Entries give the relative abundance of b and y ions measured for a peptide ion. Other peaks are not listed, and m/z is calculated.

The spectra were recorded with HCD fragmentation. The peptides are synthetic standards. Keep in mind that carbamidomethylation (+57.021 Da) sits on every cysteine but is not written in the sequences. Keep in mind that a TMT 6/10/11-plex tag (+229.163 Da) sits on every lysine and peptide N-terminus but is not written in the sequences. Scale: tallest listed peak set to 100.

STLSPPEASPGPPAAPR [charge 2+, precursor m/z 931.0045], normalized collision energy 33
175.119 ... 3% = y1
272.172 ... 7% = y2
317.202 ... 16% = b1
343.209 ... 4% = y3
418.250 ... 30% = b2
511.299 ... 2% = y5
531.334 ... 46% = b3
573.799 ... 3% = y12^2
608.352 ... 6% = y6
618.366 ... 100% = b4
622.325 ... 26% = y13^2
665.373 ... 2% = y7
715.419 ... 2% = b5
762.426 ... 22% = y8
849.458 ... 9% = y9
920.495 ... 19% = y10
941.514 ... 9% = b7
1012.551 ... 8% = b8
1049.537 ... 4% = y11
1099.583 ... 15% = b9
1146.590 ... 21% = y12
1243.643 ... 95% = y13
1253.657 ... 6% = b11
1330.675 ... 33% = y14
1443.759 ... 10% = y15
1518.800 ... 1% = b14
1544.807 ... 9% = y16
1589.837 ... 2% = b15
1686.890 ... 1% = b16

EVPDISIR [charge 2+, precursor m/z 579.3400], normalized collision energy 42
175.119 ... 95% = y1
288.203 ... 9% = y2
359.213 ... 86% = b1
375.235 ... 10% = y3
458.281 ... 60% = b2
488.319 ... 100% = y4
555.334 ... 2% = b3
603.346 ... 3% = y5
670.361 ... 72% = b4
700.399 ... 17% = y6
783.445 ... 10% = b5
799.467 ... 16% = y7
870.477 ... 9% = b6

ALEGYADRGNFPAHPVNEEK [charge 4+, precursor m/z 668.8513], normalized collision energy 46
301.207 ... 58% = b1
376.276 ... 100% = y1
414.291 ... 37% = b2
505.318 ... 57% = y2
543.334 ... 39% = b3
553.296 ... 14% = b8^2
600.355 ... 41% = b4
609.311 ... 5% = b15^3
625.341 ... 11% = y9^2
634.361 ... 37% = y3
638.828 ... 80% = b10^2
698.875 ... 62% = y10^2
712.362 ... 61% = b11^2
748.404 ... 96% = y4
760.888 ... 64% = b12^2
763.419 ... 29% = b5
796.407 ... 55% = b13^2
834.456 ... 13% = b6
847.472 ... 32% = y5
944.525 ... 30% = y6
949.483 ... 23% = b7

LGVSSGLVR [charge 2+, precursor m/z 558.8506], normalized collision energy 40
175.119 ... 100% = y1
274.187 ... 6% = y2
343.254 ... 23% = b1
387.271 ... 2% = y3
400.276 ... 19% = b2
499.344 ... 15% = b3
531.325 ... 4% = y5
586.376 ... 8% = b4
618.357 ... 9% = y6
673.408 ... 7% = b5
717.425 ... 3% = y7
730.430 ... 48% = b6
774.447 ... 28% = y8
843.514 ... 23% = b7
942.582 ... 8% = b8

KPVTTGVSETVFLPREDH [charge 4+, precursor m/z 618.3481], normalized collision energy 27
156.077 ... 30% = y1
271.104 ... 5% = y2
294.218 ... 12% = b1^2
327.154 ... 15% = y5^2
383.696 ... 9% = y6^2
392.278 ... 5% = b3^2
442.802 ... 4% = b4^2
457.230 ... 15% = y7^2
493.326 ... 7% = b5^2
506.764 ... 6% = y8^2
521.837 ... 40% = b6^2
557.288 ... 7% = y9^2
571.371 ... 79% = b7^2
587.428 ... 6% = b1
614.887 ... 42% = b8^2
653.300 ... 92% = y5
679.408 ... 74% = b9^2
729.932 ... 100% = b10^2
734.096 ... 13% = b16^3
766.384 ... 31% = y6
772.439 ... 42% = b17^3
779.466 ... 47% = b11^2
853.000 ... 20% = b12^2
913.453 ... 69% = y7
1012.521 ... 10% = y8
1113.569 ... 7% = y9

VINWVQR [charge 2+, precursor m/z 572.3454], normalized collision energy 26
175.119 ... 100% = y1
303.178 ... 9% = y2
329.239 ... 65% = b1
402.246 ... 6% = y3
442.323 ... 28% = b2
556.366 ... 45% = b3
588.325 ... 9% = y4
702.368 ... 28% = y5
742.445 ... 74% = b4
815.452 ... 78% = y6
841.513 ... 100% = b5
969.572 ... 69% = b6

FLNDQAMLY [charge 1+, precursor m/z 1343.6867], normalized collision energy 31
377.239 ... 28% = b1
490.323 ... 19% = b2
604.366 ... 14% = b3
719.393 ... 100% = b4
847.451 ... 58% = b5
918.488 ... 79% = b6
1049.529 ... 73% = b7
1162.613 ... 33% = b8

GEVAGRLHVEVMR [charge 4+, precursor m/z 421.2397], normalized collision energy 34
175.119 ... 23% = y1
287.192 ... 41% = b1
306.159 ... 10% = y2
350.540 ... 6% = b8^3
383.563 ... 1% = b9^3
385.703 ... 3% = y6^2
389.885 ... 1% = y10^3
400.235 ... 36% = b6^2
405.228 ... 34% = y3
416.234 ... 48% = b2
422.908 ... 2% = y11^3
426.577 ... 4% = b10^3
456.777 ... 18% = b7^2
459.600 ... 1% = b11^3
503.280 ... 10% = b12^3
515.303 ... 16% = b3
525.306 ... 100% = b8^2
534.270 ... 50% = y4
548.806 ... 18% = y9^2
574.841 ... 4% = b9^2
584.324 ... 31% = y10^2
586.340 ... 2% = b4
633.339 ... 10% = y5
633.859 ... 3% = y11^2
639.362 ... 4% = b10^2
643.361 ... 2% = b5
770.398 ... 2% = y6